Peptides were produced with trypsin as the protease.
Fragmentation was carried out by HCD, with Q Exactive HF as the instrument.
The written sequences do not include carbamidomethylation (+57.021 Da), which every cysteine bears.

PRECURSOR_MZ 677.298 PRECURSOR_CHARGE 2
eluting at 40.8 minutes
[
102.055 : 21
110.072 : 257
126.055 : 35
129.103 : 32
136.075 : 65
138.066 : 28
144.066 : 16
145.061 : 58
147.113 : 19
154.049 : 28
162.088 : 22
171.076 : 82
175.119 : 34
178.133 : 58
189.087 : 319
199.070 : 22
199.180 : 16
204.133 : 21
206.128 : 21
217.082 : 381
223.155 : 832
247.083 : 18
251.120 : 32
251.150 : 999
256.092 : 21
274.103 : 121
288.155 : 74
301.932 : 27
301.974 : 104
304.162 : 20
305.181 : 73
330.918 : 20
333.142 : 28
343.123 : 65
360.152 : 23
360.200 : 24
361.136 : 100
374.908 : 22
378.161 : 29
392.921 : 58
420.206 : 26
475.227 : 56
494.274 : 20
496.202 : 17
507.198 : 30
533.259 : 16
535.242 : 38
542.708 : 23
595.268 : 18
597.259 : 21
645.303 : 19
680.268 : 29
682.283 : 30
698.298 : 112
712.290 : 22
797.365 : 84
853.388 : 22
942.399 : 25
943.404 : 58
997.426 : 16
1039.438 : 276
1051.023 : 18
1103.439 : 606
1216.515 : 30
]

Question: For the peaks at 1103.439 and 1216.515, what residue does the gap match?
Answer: Observed 113.076, residue mass 113.084, matched to leucine or isoleucine (L/I).

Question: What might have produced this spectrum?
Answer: HLPMYDEM[+15.9949]SSK, probability 95%

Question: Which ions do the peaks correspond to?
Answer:
102.06,imm E
110.07,imm H
129.10,y1-H2O+
136.08,imm Y
147.11,y1+
223.16,a2+
251.15,b2+
533.26,y5-CH4SO+
597.26,y5+
712.29,y6+
1039.44,y9-CH4SO+
1103.44,y9+
1216.52,y10+